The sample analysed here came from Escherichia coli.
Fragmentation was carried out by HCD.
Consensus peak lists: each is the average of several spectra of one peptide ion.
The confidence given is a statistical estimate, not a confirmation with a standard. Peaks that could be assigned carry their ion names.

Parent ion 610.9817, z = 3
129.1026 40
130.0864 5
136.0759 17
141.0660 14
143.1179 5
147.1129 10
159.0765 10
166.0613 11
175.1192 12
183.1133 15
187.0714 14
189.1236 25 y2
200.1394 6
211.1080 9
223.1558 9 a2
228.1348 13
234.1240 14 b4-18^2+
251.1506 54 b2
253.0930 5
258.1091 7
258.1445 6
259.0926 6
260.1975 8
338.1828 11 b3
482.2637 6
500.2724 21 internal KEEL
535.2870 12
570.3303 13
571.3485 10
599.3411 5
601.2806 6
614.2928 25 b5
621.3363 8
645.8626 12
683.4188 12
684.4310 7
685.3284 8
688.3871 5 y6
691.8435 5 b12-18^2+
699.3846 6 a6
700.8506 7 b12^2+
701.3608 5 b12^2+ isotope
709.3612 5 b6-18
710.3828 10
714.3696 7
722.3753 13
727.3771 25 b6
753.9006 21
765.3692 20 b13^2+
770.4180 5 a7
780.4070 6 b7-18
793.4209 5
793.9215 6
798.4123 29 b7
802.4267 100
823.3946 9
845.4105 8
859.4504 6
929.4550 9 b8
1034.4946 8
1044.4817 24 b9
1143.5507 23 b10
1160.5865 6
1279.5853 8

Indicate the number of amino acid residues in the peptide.
16 residues in total.

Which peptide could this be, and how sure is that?
#1 LHSFELAMDVKEELLG: very strong, 99%